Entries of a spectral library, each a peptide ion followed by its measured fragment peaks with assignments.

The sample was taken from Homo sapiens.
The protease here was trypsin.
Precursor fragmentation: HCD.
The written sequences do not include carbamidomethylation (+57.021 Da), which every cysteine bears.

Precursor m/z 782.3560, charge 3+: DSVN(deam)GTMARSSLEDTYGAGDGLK
102.055 11 E immonium
110.071 30
120.081 9
127.087 25
129.102 33 y(1)-H2O
130.086 12 y(1)-NH3
132.102 9
136.076 32 Y immonium
143.082 10
147.113 20 y(1)
155.081 36
173.092 25
175.072 24 a(2)
183.150 11
187.108 9 internal-SV
201.087 19
203.066 38 b(2)
204.135 9
240.098 9
256.130 11
266.115 8
284.124 48 b(3)-H2O
303.145 9
317.217 35 y(3)
383.194 14
489.266 16 y(5)
560.302 13 y(6)
575.255 9
617.326 63 y(7)
626.823 9
627.319 18
670.829 8
671.329 9
696.303 14
773.373 13
780.385 24 y(8)
820.403 13 y(16)++
837.867 27
875.439 18
876.430 11
881.387 29
885.929 19 y(17)++
886.417 16
896.437 9
929.880 9
936.444 19 y(18)++
938.889 20
955.946 13 y(19)-H2O++
964.953 62 y(19)++
988.513 10
995.429 11
996.451 21
1013.462 23 y(20)-H2O++
1022.467 100 y(20)++
1048.460 13
1072.005 21 y(21)++
1072.488 23
1072.967 17
1107.474 10 b(11)
1125.529 16
1163.492 10
1176.479 18
1220.546 9 b(12)
1361.594 9
Assignment confidence: 99%

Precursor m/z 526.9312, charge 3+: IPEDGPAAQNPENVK
101.071 25 Q immonium
102.055 19 E immonium
104.053 9
110.072 25
120.081 53
129.102 100 y(1)-H2O
130.086 37 y(1)-NH3
133.043 11
136.076 37
147.113 56 y(1)
159.113 46
173.129 12
177.102 29
182.081 13
185.165 10
187.108 14
187.144 17
201.123 15
210.026 14
211.144 10 b(2)
215.139 33
226.119 9 internal-GPA
227.102 11
231.098 9
235.144 9
240.134 9 internal-PAA
243.134 9
293.664 17 y(5)++
294.181 12
307.145 12
328.222 14
333.656 15
341.144 13 internal-NPE
360.224 10 y(3)
399.236 10
455.267 83
470.223 10
512.232 20 b(5)
518.750 22
545.235 10
561.306 35
567.238 12 internal-PEDGPA
586.320 75 y(5)
638.279 20
645.305 16
652.331 13 a(7)
675.357 10
680.323 47 b(7)
700.363 24 y(6)
725.889 21
730.387 10
751.365 20 b(8)
757.380 13
758.384 19
773.396 15
793.393 9
811.394 10 y(7)-NH3
837.389 14
839.416 16
848.280 12
866.393 31
905.442 11
938.444 11
939.443 14
Assignment confidence: 99%

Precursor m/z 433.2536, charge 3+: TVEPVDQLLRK
101.071 11 Q immonium
102.055 5 E immonium
110.071 9
120.081 29
128.107 5
129.102 25 y(1)-H2O
130.086 8 y(1)-NH3
132.102 3
133.043 3
136.076 8
143.118 11
147.112 10 y(1)
155.118 4
159.092 4
166.086 3
169.097 3
169.133 12 internal-PV-CO
171.113 3
173.128 100 a(2)
181.096 6
183.113 4 b(2)-H2O
186.123 5
187.108 3 internal-VD-CO
187.144 4
197.128 6 internal-PV
201.123 28 b(2)
208.953 18
209.091 8
210.950 27
212.947 3
215.102 3 internal-VD
215.139 3
217.136 4
229.118 3 internal-VE
233.165 6
263.139 5
280.165 4
303.213 8 y(2)
312.153 5 b(3)-H2O
320.710 3 y(5)-NH3++
320.919 6
322.916 4
386.737 4 y(6)++
416.297 9 y(3)
419.696 3
420.195 4
421.751 3
423.189 5
436.270 4 y(7)++
440.211 3 internal-PVDQ
469.729 3
484.797 32 y(8)++
529.384 10 y(4)
540.313 32 y(9)-H2O++
549.317 4 y(9)++
551.246 3
640.413 5 y(5)-NH3
644.372 3
657.441 12 y(5)
755.439 3 y(6)-NH3
772.466 23 y(6)
866.399 3
871.535 10 y(7)
968.579 3 y(8)
Assignment confidence: 99%

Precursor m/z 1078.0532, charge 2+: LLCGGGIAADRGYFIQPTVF
101.071 24 Q immonium
102.055 11
120.081 33 F immonium
129.102 32
133.043 52 C(cam) immonium
136.076 37 Y immonium
147.112 17
169.133 16
171.113 20
173.128 23
181.097 56
197.129 15
199.108 67
199.180 22 a(2)
201.087 18
201.123 27
217.136 18
226.118 25
227.102 31
227.175 15 b(2)
242.150 12 internal-GIA
244.166 12
245.131 16
265.154 37 y(2)
280.165 53 internal-PTV-H2O
298.175 38 internal-PTV
309.154 13
312.154 12
316.150 57
355.161 16
381.214 13
387.204 13 b(3)
405.163 23
445.184 13
463.254 100 y(4)
558.264 13 b(6)
571.323 16
573.305 24 y(5)-H2O
591.313 17 y(5)
645.835 14
669.815 12
671.357 12 b(7)
725.847 28
742.392 18 b(8)
865.403 16
930.458 13
1002.516 15
1005.572 13
1006.054 12
1022.509 14
1290.655 33
1304.634 17 b(13)
1306.651 11
1397.693 18
1451.705 22 b(14)
1454.242 14
1466.700 11
1467.671 14
1484.753 14 y(13)
1536.815 16
1537.796 15
1564.793 39 b(15)
1664.857 25 a(16)
1692.854 74 b(16)
Assignment confidence: 99%

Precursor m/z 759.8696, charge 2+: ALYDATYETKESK
110.072 27
129.102 25 y(1)-H2O
130.087 11 y(1)-NH3
136.076 85 Y immonium
147.113 17 y(1)
157.134 83 a(2)
185.129 49 b(2)
185.165 19
200.140 11
204.134 26
210.025 16
213.160 35
228.134 24
234.145 23 y(2)
242.150 17
243.133 16
244.093 15
261.119 34
279.097 22
305.182 100
316.114 20
340.159 15
342.203 76
350.136 11 internal-YDA
357.177 19
368.192 12
386.203 27
418.266 64
425.239 18
429.200 14
443.252 17
455.286 24
463.220 13 b(4)
482.264 14
499.288 13
529.297 11
532.275 11
538.322 14
541.226 11
547.309 47
556.335 28
557.259 15
576.741 11
592.330 21 y(5)
613.347 12
628.277 11
632.282 13
642.265 19
650.276 18
659.283 18
660.393 11
667.809 49 y(11)++
677.792 11
721.372 23 y(6)
741.458 21
751.325 11
884.438 33 y(7)
985.485 46 y(8)
1056.523 38 y(9)
1153.538 11 y(10)-H2O
1171.549 44 y(10)
1172.537 12
1180.500 19
1334.613 38 y(11)
Assignment confidence: 99%